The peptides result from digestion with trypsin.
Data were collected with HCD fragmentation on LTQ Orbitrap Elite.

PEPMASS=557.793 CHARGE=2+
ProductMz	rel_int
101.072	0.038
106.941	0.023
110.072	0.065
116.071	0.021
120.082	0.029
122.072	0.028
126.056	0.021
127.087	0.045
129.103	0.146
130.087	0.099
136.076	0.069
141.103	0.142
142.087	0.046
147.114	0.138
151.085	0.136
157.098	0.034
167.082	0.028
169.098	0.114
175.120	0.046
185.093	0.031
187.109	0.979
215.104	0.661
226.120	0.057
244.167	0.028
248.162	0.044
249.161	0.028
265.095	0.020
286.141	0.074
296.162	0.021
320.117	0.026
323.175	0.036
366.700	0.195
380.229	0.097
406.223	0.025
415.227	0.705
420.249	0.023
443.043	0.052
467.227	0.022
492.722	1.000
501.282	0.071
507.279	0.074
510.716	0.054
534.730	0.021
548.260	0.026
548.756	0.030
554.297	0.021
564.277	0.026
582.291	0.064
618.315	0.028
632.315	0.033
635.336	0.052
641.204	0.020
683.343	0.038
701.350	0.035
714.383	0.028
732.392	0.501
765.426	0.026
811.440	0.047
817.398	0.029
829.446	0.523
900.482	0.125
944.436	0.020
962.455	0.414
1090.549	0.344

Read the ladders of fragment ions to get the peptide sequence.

Converting the precursor at m/z 557.793 (2+) to neutral mass gives 1113.571 Da.

We read the y series from the C-terminus, starting from water plus a proton (19.018):
y1 147.114: +128.096 = K
y2 248.162: +101.048 = T
y4 420.249: +172.087 = possibly A + T (order not shown)
y5 507.279: +87.030 = S
y6 635.336: +128.057 = Q
y7 732.392: +97.056 = P
y8 829.446: +97.054 = P
y9 900.482: +71.036 = A
Beyond the last y ion, up to the whole peptide (MH+): 214.10 = possibly D + V (order not shown)

For the b series, read from the N-terminus and start from a proton (1.007):
b2 215.104: +214.097 = possibly D + V (order not shown)
b3 286.141: +71.037 = A

What the steps support is [214.097]APPQS[172.087]TK; they leave the rest open.

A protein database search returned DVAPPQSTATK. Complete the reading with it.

Gap 214.097 -> DV (214.095)
Gap 172.087 -> TA (172.085)
Whole peptide: calculated 1113.567 Da, measured 1113.571.

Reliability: 99%
Explained peaks: 147.114 = y1, 248.162 = y2, 420.249 = y4, 507.279 = y5, 635.336 = y6, 732.392 = y7, 366.700 = y7^2+, 829.446 = y8, 415.227 = y8^2+, 900.482 = y9, 215.104 = b2, 286.141 = b3, 129.103 = y1-H2O, 130.087 = y1-NH3, 618.315 = y6-NH3, 714.383 = y7-H2O, 811.440 = y8-H2O, 406.223 = y8-H2O^2+, 187.109 = a2, 141.103 = int. AP-CO, 169.098 = int. AP, 226.120 = int. PQ, 323.175 = int. PPQ, 582.291 = int. PPQSTA, 101.072 = immonium Q